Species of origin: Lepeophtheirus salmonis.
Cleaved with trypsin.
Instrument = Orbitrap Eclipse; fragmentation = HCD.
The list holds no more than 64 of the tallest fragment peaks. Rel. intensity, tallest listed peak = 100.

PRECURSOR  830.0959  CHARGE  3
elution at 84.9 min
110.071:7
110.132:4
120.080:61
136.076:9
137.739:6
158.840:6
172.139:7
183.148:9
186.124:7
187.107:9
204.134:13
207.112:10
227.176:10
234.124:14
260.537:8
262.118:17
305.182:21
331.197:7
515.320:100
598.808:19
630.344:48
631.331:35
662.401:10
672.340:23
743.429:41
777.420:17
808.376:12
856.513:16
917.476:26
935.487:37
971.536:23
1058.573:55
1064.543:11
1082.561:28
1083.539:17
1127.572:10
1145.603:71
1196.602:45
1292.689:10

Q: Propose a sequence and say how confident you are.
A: LLIHNADGTFNFSSDLIDPLTGK
Estimated confidence: 0.99

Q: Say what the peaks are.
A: {"204.134": "y2", "305.182": "y3", "515.320": "y5", "630.344": "y6", "743.429": "y7", "856.513": "y8", "971.536": "y9", "1058.573": "y10", "1145.603": "y11", "1292.689": "y12", "227.176": "b2", "662.401": "b6", "777.420": "b7", "935.487": "b9", "1082.561": "b10", "1196.602": "b11", "598.808": "b11++", "672.340": "b12++", "186.124": "y2-H2O", "187.107": "y2-NH3", "917.476": "b9-H2O", "1064.543": "b10-H2O", "808.376": "b15-NH3++", "1083.539": "b20-H2O++", "234.124": "int(FN-CO)", "262.118": "int(FN)", "110.071": "immonium H", "120.080": "immonium F"}

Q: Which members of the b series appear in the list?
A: b2, b6, b7, b9, b10, b11 and b12.

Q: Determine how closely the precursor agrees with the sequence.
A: Since the calculated m/z is 830.0955, the error works out to +0.5 ppm.

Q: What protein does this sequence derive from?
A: Dipeptidyl peptidase 3 (dpp3b, A0A0K2TXN4), residues 448 to 470.

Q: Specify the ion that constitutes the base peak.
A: At m/z 515.320: y5, corresponding to the last 5 residues (PLTGK), charge 1+.